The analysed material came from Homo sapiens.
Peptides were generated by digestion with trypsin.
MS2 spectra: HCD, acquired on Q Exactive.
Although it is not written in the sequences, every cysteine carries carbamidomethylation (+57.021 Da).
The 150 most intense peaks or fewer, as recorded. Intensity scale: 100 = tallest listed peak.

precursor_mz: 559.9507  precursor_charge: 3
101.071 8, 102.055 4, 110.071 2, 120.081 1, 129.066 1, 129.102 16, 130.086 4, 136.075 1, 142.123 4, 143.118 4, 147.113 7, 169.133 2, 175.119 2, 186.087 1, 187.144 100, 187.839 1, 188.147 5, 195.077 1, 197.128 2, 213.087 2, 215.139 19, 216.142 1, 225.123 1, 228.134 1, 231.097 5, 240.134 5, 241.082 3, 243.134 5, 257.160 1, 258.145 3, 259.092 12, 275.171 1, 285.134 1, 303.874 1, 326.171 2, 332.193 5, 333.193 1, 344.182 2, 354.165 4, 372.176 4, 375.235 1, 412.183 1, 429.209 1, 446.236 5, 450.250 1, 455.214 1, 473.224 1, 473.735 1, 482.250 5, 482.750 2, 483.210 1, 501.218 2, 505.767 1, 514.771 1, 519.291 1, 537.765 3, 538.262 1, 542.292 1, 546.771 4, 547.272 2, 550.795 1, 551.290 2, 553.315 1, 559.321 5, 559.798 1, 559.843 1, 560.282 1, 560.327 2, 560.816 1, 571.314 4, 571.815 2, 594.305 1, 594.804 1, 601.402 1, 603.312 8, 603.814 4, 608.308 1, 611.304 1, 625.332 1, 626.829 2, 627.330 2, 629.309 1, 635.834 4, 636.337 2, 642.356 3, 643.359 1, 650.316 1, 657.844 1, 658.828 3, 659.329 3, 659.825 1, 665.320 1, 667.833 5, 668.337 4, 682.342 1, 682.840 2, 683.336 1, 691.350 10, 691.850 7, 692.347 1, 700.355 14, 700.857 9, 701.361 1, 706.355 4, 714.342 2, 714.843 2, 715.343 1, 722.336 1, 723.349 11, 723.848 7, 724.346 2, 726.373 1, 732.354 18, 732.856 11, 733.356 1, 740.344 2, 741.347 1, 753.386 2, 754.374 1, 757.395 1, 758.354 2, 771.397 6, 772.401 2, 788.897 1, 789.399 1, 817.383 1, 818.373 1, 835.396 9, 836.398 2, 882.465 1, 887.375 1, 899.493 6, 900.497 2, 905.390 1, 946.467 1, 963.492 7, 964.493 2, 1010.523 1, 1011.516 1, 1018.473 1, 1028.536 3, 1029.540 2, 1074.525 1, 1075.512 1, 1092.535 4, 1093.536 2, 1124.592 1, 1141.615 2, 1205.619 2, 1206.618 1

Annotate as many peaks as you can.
[(101.071, "Imm-Q"), (102.055, "Imm-E"), (129.102, "y1-18"), (130.086, "y1-17"), (147.113, "y1"), (186.087, "int(GQ)"), (187.144, "a2"), (188.147, "a2 M+1"), (197.128, "b2-18"), (215.139, "b2"), (216.142, "b2 M+1"), (225.123, "int(IE-18)"), (228.134, "int(LN)"), (231.097, "int(EE-28)"), (241.082, "int(EE-18)"), (243.134, "int(IE)"), (257.160, "y2-18"), (258.145, "y2-17"), (259.092, "int(EE)"), (275.171, "y2"), (326.171, "b3-18"), (332.193, "y3"), (333.193, "y3 M+1"), (344.182, "b3"), (354.165, "int(IEE-18)"), (372.176, "int(IEE)"), (429.209, "y4-17"), (446.236, "y4"), (450.250, "y8-64^2"), (455.214, "b4-18"), (473.224, "b4"), (473.735, "y8-17^2"), (482.250, "y8^2"), (482.750, "y8^2 M+1"), (501.218, "int(EELE)"), (514.771, "y9-64^2"), (537.765, "y9-18^2"), (538.262, "y9-18^2 M+1"), (542.292, "y5-17"), (546.771, "y9^2"), (547.272, "y9^2 M+1"), (571.314, "y10-64^2"), (571.815, "y10-64^2 M+1"), (594.305, "y10-18^2"), (594.804, "y10-17^2"), (603.312, "y10^2"), (603.814, "y10^2 M+1"), (635.834, "y11-64^2"), (636.337, "y11-64^2 M+1"), (642.356, "y6-64"), (643.359, "y6-64 M+1"), (658.828, "y11-18^2"), (659.329, "y11-18^2 M+1"), (659.825, "y11-18^2 M+2"), (665.320, "b11-17^2"), (667.833, "y11^2"), (668.337, "y11^2 M+1"), (700.355, "y12-64^2"), (700.857, "y12-64^2 M+1"), (701.361, "y12-64^2 M+2"), (706.355, "y6"), (723.349, "y12-18^2"), (723.848, "y12-18^2 M+1"), (724.346, "y12-18^2 M+2"), (732.354, "y12^2"), (732.856, "y12^2 M+1"), (733.356, "y12^2 M+2"), (771.397, "y7-64"), (772.401, "y7-64 M+1"), (788.897, "y13^2"), (789.399, "y13^2 M+1"), (817.383, "y7-18"), (818.373, "y7-17"), (835.396, "y7"), (836.398, "y7 M+1"), (899.493, "y8-64"), (900.497, "y8-64 M+1"), (946.467, "y8-17"), (963.492, "y8"), (964.493, "y8 M+1"), (1028.536, "y9-64"), (1029.540, "y9-64 M+1"), (1074.525, "y9-18"), (1075.512, "y9-17"), (1092.535, "y9"), (1093.536, "y9 M+1"), (1141.615, "y10-64"), (1205.619, "y10"), (1206.618, "y10 M+1")]

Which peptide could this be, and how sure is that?
TIEELEKEM(+15.99)LNGQK, almost certain, 99%

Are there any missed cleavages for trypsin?
Number missed: 1, directly after K7.